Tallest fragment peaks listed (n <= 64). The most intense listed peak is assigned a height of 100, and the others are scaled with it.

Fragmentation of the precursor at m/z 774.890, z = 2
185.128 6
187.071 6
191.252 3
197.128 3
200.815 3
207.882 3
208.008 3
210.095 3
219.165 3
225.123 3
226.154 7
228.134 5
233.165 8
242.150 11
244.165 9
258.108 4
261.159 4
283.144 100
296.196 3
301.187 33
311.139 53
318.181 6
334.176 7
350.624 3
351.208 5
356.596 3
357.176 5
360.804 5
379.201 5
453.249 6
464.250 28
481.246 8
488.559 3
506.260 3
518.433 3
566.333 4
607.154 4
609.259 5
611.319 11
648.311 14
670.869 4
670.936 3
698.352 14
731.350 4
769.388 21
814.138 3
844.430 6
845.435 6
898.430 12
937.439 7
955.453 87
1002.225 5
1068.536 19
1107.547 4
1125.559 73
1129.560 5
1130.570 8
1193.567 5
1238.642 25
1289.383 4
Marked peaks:
  244.165 y2 +PK
  301.187 y3 +G
  464.250 y4 +Y
  611.319 y5 +F
  698.352 y6 +S
  769.388 y7 +A
  898.430 y8 +E
  955.453 y9 +G
  1068.536 y10 +I
  1125.559 y11 +G
  1238.642 y12 +I
  311.139 b2 +YF
  481.246 b4 +IG
  226.154 y2-H2O
  937.439 y9-H2O
  1107.547 y11-H2O
  283.144 a2
  453.249 a4
  187.071 int GE
  228.134 int GIG
  233.165 int FI-CO
  258.108 int GEA
  261.159 int FI
  318.181 int FIG
  357.176 int GIGE
Potential peptides:
  YFIGIGEASFYGPK, high
Molecular formula: C76H105N15O20
Explained intensity: 78%
Bond coverage: 11 of 13
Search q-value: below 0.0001
From protein: Threonine--tRNA ligase (thrS, Q8KAN0)
Residues: 473-486
Taxon: Chlorobaculum tepidum
Residues the ladder does not order: Y1-F2, P13-K14

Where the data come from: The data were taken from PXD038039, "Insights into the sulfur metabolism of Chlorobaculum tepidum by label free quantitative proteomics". organism=Chlorobaculum tepidum TLS. Sample conditions: material: whole cell lysate; time: 20 hours post incubation. The digest was prepared with trypsin. How were the ions fragmented? By HCD.